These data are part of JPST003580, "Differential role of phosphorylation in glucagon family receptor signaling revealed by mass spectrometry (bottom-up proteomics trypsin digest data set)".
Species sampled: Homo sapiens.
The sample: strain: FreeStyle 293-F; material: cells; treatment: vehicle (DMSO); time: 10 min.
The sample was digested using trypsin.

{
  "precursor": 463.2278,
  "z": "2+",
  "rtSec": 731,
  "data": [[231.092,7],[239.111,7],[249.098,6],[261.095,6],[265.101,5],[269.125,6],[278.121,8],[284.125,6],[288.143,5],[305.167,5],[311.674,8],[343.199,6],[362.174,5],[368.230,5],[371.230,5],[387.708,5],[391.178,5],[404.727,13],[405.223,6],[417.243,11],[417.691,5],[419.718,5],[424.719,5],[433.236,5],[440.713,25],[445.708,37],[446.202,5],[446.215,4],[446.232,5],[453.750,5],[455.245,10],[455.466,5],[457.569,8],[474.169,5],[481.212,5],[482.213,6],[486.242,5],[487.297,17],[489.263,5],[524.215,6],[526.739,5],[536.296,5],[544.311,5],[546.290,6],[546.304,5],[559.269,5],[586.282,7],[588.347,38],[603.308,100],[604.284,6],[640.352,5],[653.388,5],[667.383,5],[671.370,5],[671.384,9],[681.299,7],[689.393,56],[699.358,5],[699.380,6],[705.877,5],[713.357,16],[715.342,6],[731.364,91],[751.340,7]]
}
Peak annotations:
417.24  y3
546.29  y4
603.31  y5
731.36  y6
751.34  b6
586.28  y5-17
713.36  y6-18
604.28  b5-18
Suggested sequence: [Carbamidomethyl]-HQGELER (0.70); or H[Carbamidomethyl]QGELER (0.15)
Positional isomers that this scan does not fully resolve.
Neutral mass: 924.441 Da